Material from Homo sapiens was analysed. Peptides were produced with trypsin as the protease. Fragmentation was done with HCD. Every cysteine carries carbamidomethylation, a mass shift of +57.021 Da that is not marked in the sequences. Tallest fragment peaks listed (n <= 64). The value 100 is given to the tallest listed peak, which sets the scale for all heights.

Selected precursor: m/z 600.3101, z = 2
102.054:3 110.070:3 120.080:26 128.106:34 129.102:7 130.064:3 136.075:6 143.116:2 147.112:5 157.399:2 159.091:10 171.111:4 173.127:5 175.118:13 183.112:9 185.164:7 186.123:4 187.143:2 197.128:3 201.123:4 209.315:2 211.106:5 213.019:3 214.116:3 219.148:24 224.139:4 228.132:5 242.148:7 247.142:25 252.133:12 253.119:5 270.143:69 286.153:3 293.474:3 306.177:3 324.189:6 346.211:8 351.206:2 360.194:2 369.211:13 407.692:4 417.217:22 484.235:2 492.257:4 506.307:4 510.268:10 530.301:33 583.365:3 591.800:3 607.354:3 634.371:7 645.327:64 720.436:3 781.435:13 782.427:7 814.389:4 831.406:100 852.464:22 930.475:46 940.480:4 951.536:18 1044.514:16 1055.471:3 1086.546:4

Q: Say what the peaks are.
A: 175.118: y1; 360.194: y3; 417.217: y4; 530.301: y5; 645.327: y6; 831.406: y7; 930.475: y8; 1044.514: y9; 270.143: b2; 369.211: b3; 407.692: y7-NH3^2; 252.133: b2-H2O; 253.119: b2-NH3; 128.106: a1; 242.148: a2; 591.800: precursor-NH3^2; 143.116: int(IG-CO); 171.111: int(IG); 186.123: int(NV-CO); 214.116: int(NV); 228.132: int(IGG); 286.153: int(VW); 159.091: Imm-W

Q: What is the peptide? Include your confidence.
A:
1. [Acetyl]-LNVWDIGGQR, probability 99%

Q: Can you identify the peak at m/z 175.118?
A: That's y1 at m/z 175.118, in other words the last residue (R), charge 1+.

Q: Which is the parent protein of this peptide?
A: ADP-ribosylation factor-like protein 3 (ARL3, P36405), residues 63 to 72.

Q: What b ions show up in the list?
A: b2 and b3.